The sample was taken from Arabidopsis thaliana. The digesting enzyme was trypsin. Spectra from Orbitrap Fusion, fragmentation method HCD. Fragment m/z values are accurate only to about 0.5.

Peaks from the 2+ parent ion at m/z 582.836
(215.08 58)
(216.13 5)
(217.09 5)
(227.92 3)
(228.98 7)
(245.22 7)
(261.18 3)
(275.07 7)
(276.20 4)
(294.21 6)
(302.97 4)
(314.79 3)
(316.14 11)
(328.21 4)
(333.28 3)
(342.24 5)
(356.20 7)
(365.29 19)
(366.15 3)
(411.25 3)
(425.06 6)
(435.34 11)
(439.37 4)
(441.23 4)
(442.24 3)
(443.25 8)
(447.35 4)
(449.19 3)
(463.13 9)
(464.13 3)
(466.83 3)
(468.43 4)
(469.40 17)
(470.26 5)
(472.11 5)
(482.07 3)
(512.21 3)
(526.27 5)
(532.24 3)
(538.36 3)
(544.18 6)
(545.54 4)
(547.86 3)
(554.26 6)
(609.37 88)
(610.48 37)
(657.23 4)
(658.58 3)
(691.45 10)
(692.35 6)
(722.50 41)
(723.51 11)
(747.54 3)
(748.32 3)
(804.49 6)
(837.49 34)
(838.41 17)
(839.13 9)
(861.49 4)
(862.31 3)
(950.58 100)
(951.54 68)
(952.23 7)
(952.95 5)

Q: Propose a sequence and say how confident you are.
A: TILDIPFAFK (confidence 99%)

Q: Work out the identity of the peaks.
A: 215.08 [b2], 294.21 [y2], 328.21 [b3], 365.29 [y3], 366.15 [y3 isotope], 443.25 [b4], 538.36 [b5-H2O], 609.37 [y5], 610.48 [y5 isotope], 722.50 [y6], 723.51 [y6 isotope], 837.49 [y7], 838.41 [y7 isotope], 950.58 [y8], 951.54 [y8 isotope]

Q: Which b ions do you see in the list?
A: b2, b3 and b4.